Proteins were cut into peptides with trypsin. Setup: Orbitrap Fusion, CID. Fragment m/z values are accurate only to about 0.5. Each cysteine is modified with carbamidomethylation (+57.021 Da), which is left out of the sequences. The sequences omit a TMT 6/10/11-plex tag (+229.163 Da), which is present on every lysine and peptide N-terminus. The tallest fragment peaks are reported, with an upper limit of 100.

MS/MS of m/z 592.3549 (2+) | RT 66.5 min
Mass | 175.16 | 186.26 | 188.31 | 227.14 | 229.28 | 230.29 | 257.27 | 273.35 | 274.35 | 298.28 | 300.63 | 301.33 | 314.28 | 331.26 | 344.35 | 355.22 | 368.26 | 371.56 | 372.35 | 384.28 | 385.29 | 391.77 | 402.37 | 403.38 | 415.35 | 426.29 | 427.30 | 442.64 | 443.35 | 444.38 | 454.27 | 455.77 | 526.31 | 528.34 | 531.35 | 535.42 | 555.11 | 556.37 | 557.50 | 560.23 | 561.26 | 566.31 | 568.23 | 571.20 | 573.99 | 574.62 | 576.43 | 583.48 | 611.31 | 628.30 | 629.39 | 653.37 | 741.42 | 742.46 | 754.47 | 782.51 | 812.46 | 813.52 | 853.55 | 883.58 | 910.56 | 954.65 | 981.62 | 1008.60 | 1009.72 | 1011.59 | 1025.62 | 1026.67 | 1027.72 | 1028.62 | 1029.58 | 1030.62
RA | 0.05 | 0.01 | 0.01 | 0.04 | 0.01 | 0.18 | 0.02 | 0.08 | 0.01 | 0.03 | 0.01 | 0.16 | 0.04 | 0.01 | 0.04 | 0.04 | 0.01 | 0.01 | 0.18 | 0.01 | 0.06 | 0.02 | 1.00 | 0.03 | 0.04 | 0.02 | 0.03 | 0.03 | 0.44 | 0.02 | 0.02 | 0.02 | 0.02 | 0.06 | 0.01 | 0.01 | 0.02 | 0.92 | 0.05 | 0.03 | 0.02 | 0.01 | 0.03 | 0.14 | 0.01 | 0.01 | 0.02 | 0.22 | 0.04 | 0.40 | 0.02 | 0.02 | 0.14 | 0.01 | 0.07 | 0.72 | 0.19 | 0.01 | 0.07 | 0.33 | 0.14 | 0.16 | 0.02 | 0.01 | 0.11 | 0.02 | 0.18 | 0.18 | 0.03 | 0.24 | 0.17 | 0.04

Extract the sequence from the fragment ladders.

Taking the precursor at m/z 592.3549 with its charge of 2+, we get a neutral mass of 1182.695 Da.

The y-ion series, read from the C-terminus, with a start of 19.018 (water plus a proton):
y1 175.16: +156.14 = R
y ion 402.37: +227.21 = perhaps A + R, or L/I + N, or Q + V (order unknown)
y ion 628.30: +225.93 = perhaps E + P, or L/I + L/I (order unknown)
y ion 741.42: +113.12 = L/I
y ion 812.46: +71.04 = A
y ion 883.58: +71.12 = A
Remainder from the last y ion to MH+: 300.12 = A with the terminal +229.16

For the b series, read from the N-terminus and start from a proton (1.007):
b1 301.33: +300.32 = A with the terminal +229.16
b2 372.35: +71.02 = A
b3 443.35: +71.00 = A
b4 556.37: +113.02 = L/I
b6 782.51: +226.14 = perhaps E + P, or L/I + L/I (order unknown)
b7 853.55: +71.04 = A
b8 910.56: +57.01 = G
b9 1009.72: +99.16 = V
From: last b ion; to: whole peptide (MH+ - H2O); difference: 155.97 = R

That gives AAAL<gap 226.14>AGVR; these steps do not settle the rest. Leu and Ile weigh the same, so both are written L.

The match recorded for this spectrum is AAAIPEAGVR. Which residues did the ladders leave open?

226.14: PE, 226.095 by calculation
The whole peptide comes to 1182.692 Da, against 1182.695 measured.

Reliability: 99%
Peak labels: {"y1": 175.16, "y4": 402.37, "y6": 628.30, "y7": 741.42, "y8": 812.46, "y9": 883.58, "b1": 301.33, "b2": 372.35, "b3": 443.35, "b4": 556.37, "b6": 782.51, "b7": 853.55, "b8": 910.56, "b9": 1009.72, "y3-NH3": 314.28, "y4-NH3": 385.29, "y6-NH3": 611.31, "a1": 273.35, "a2": 344.35, "a3": 415.35, "a4": 528.34, "a6": 754.47, "parent-H2O 2+": 583.48, "y4 isotope": 403.38, "b3 isotope": 444.38, "b4 isotope": 557.50, "y6 isotope": 629.39, "y7 isotope": 742.46, "y8 isotope": 813.52}